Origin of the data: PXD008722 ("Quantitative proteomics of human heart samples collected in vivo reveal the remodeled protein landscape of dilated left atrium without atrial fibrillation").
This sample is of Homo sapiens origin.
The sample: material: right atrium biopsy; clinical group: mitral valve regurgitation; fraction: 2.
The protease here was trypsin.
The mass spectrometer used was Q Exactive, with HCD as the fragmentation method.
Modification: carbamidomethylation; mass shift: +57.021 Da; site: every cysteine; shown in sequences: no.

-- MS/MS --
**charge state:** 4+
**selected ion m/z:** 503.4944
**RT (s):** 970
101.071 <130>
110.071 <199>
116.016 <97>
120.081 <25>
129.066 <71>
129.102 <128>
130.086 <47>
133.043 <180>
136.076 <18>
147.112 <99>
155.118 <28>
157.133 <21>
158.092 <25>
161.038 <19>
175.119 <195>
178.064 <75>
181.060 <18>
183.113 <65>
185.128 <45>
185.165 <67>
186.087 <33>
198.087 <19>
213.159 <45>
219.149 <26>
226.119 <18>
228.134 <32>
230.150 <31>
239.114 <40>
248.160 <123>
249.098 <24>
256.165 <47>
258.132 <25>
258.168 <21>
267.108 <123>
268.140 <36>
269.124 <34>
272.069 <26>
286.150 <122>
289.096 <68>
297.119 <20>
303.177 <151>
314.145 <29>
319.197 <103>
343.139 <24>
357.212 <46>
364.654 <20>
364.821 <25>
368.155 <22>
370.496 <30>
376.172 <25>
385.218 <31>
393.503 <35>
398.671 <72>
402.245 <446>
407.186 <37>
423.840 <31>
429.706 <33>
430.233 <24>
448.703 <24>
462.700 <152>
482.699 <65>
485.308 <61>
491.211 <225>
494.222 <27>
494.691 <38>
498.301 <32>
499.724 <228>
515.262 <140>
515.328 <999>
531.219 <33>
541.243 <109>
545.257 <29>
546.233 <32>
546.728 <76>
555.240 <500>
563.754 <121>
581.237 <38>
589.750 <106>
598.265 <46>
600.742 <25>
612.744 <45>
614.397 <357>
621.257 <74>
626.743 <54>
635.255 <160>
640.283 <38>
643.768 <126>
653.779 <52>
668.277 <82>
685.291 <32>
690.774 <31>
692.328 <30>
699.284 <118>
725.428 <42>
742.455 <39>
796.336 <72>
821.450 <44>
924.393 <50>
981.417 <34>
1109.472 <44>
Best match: HETYHQQGQCQVLVQR
P(correct): 99%
Calculated monoisotopic mass: 2009.9490 Da
Error: -0.2 ppm
Explained intensity: 65%
Identified fragments:
101.07 imm. Q
110.07 imm. H
133.04 imm. C(cam)
136.08 imm. Y
158.09 y1-17
175.12 y1
185.17 int(VL-28)
186.09 int(QG)
213.16 int(VL)
228.13 int(QV)
239.11 a2
249.10 b2-18
258.17 y4^2
267.11 b2
286.15 y2-17
289.10 int(QC)
303.18 y2
314.15 int(QQG)
368.16 b3
370.50 b9^3
385.22 y3-17
398.67 b6^2
402.25 y3
423.84 b10^3
462.70 b7^2
482.70 b8-17^2
491.21 b8^2
498.30 y4-17
515.33 y4
531.22 b4
546.23 b9-18^2
546.73 b9-17^2
555.24 b9^2
614.40 y5
626.74 b10-17^2
635.26 b10^2
640.28 a5
668.28 b5
690.77 b11-17^2
699.28 b11^2
725.43 y6-17
742.46 y6
796.34 b6
924.39 b7
981.42 b8
1109.47 b9